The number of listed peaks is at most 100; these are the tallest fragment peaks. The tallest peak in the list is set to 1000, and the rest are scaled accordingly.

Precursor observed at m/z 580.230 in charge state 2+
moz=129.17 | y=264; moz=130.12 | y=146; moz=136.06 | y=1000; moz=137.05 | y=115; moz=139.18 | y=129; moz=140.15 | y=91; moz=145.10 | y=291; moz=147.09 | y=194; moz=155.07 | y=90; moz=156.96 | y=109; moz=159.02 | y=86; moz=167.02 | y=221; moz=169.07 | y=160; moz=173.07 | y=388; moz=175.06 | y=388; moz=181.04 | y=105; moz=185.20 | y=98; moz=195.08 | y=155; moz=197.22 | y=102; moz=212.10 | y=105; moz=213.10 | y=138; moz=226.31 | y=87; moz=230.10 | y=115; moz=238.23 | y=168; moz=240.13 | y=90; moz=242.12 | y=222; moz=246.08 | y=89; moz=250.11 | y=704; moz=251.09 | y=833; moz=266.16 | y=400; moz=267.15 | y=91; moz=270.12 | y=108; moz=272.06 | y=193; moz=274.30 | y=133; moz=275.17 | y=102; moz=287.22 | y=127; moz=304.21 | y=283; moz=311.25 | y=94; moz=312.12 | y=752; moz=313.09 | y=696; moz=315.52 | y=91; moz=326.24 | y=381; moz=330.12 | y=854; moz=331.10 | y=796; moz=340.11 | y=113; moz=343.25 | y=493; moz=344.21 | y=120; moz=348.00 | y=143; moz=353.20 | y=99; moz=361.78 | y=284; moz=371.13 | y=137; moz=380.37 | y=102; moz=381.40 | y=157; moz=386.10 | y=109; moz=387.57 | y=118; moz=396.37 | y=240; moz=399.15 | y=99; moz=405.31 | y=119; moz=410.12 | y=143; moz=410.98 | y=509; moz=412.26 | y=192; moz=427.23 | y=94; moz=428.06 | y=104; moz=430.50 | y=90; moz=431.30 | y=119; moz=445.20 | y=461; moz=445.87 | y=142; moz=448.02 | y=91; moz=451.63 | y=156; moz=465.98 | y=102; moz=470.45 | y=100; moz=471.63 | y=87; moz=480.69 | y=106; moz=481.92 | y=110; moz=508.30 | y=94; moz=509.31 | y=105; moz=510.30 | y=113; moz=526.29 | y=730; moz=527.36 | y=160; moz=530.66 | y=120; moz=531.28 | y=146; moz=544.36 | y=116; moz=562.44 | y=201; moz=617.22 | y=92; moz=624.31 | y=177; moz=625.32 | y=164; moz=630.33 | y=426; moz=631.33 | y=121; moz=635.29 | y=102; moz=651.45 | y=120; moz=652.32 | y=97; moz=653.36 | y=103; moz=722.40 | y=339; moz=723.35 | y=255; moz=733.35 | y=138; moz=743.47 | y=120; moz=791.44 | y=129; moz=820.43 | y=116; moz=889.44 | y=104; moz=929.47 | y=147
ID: TAS[Phospho]PVNS[Phospho]PAR
Probability correct: 0.99
Other possibilities: none
Modified residues: phosphorylation on S3 and phosphorylation on S7 | Matched intensity: 27% | Cleavages seen: 7 of 9 | Taxon: Mus musculus | Measured neutral mass: 1158.445 Da | Stretches of unproven order: T1-A2, P4-V5
Peak identities: 175.06: y1 +R; 246.08: y2 +A; 343.25: y3 +P; 510.30: y4 +S[Phospho]; 624.31: y5 +N; 820.43: y7 +PV; 410.98: y7 2+; 173.07: b2 +TA; 340.11: b3 +S[Phospho]; 412.26: y4-H3PO4; 526.29: y5-H3PO4; 722.40: y7-H3PO4; 889.44: y8-H3PO4; 445.20: y8-H3PO4 2+; 155.07: b2-H2O; 242.12: b3-H3PO4; 145.10: a2; 312.12: a3; 527.36: y5-H3PO4 isotope

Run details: Species: Mus musculus. Data acquired on Orbitrap Fusion Lumos. Fragment tolerance: 0.5 m/z.